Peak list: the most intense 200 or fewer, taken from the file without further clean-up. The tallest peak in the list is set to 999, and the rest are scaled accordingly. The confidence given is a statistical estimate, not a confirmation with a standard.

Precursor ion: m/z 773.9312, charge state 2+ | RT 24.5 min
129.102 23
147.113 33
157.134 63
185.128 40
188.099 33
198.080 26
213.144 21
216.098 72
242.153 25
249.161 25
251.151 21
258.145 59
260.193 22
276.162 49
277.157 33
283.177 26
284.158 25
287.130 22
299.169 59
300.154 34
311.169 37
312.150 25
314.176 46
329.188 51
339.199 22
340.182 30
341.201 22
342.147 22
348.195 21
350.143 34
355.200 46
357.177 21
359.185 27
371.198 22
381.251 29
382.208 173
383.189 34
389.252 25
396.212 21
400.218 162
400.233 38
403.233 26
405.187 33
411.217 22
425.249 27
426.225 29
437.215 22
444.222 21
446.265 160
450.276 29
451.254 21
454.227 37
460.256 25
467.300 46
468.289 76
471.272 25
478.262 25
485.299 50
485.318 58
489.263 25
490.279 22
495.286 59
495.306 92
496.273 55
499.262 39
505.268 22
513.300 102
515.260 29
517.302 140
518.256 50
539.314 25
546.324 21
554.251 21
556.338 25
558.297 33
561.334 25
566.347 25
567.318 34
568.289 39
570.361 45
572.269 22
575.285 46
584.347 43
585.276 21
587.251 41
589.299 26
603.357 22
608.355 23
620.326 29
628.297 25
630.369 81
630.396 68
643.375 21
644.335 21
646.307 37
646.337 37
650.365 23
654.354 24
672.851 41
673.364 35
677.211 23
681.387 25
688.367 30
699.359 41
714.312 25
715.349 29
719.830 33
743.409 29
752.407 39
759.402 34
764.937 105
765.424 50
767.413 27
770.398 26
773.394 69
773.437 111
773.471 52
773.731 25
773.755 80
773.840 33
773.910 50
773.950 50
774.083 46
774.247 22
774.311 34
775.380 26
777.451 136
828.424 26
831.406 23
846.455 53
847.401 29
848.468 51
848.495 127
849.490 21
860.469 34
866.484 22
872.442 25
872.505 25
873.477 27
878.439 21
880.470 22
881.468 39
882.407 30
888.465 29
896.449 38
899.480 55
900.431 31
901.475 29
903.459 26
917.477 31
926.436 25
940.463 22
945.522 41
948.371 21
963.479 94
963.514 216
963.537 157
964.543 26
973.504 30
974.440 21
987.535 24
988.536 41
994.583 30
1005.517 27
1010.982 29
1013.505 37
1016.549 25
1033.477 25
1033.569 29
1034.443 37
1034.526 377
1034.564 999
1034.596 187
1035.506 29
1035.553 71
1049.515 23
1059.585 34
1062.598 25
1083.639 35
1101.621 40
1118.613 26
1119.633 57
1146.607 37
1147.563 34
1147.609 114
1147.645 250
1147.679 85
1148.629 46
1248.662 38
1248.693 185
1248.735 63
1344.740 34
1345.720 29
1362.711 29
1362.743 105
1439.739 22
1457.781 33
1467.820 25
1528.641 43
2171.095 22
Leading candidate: ALNTLADAFLAGIEK [99%]
PTMs: none | Elemental formula: C70H115N17O22 | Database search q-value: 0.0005 | Observed mass: 1545.848 Da
Matched peaks: y10 1034.564; y11 1147.645; y9 963.514; y12 1248.693; b4-H2O 382.208; b4 400.218; y4 446.265; y5 517.302; y7 777.451; y8 848.495; precursor-H2O++ 764.937; b5 513.300; internal-NT 216.098; a2 157.134; b3 299.169; y2-H2O 258.145; b5-H2O 495.286; b5-NH3 496.273; b9-H2O 899.480; precursor-NH3++ 765.424; b6 584.347; y13-H2O++ 672.851; y9-H2O 945.522; b7 699.359; b2 185.128; b8-H2O 752.407; y13-NH3++ 673.364; y13-H2O 1344.740; b6-NH3 567.318; internal-LAD 300.154; b4-NH3 383.189; y14-H2O 1457.781; y1 147.113; b9 917.477; b9-NH3 900.431; y13 1362.711; y13-NH3 1345.720; internal-AFLA 403.233; b8 770.398; y10-H2O 1016.549; y1-H2O 129.102

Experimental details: The digesting enzyme was trypsin. Data acquired on Q Exactive HF.